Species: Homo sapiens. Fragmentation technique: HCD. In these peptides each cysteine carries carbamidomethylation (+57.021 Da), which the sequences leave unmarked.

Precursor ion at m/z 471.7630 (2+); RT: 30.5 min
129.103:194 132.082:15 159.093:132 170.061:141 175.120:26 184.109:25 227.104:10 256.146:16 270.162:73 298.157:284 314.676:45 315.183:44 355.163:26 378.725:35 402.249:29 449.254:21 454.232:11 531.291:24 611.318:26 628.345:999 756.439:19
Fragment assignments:
175.120,y1 +R
402.249,y3 +QV
531.291,y4 +E
628.345,y5 +P
314.676,y5(2+)
756.439,y6 +K
378.725,y6(2+)
315.183,b2 +WK
611.318,y5-NH3
298.157,b2-NH3
227.104,internal PE
355.163,internal PEQ
454.232,internal PEQV
159.093,imm W
Peptide call: WKPEQVR (confidence 0.99)
Modified residues: none
Chemical formula: C43H67N13O11
Calculated mass: 941.5083 Da
Precursor mass error: +3.3 ppm
Share of listed intensity explained: 78%
Backbone bonds with an ion: 5 of 6
Measured neutral mass: 941.511 Da